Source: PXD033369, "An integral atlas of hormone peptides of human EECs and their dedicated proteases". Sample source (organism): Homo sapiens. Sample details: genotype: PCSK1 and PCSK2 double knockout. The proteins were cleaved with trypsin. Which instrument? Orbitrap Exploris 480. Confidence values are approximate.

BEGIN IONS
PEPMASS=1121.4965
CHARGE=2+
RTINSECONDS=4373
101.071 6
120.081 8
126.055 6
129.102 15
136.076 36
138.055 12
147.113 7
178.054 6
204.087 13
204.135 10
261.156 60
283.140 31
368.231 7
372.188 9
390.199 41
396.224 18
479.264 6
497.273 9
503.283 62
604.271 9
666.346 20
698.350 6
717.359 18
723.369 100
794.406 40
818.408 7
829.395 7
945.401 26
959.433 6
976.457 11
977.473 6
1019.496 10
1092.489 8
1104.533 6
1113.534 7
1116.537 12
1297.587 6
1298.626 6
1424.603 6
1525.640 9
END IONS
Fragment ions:
723.37,y7
503.28,y5
261.16,y3
390.20,y4
794.41,y8
136.08,immonium Y
283.14,PGQ internal
945.40,y9
666.35,y6
396.22,PGQI internal
717.36,b7
129.10,y1-H2O
204.14,y2
604.27,b6
1525.64,y14
372.19,y4-H2O
497.27,PGQIT internal
120.08,immonium F
147.11,y1
818.41,b8
1297.59,b12
101.07,immonium Q
Potential peptides: {"SAYPGQITSNMFC[Trioxidation]AGYLEGGK": "highly likely, 90%"}
Modified residues: trioxidation on C13
Monoisotopic mass: 2240.9718 Da
Precursor error: +3.0 ppm
Matched intensity: 80%
Bond coverage: 12 of 20
Taxon: Bos taurus
Measured neutral mass: 2240.978 Da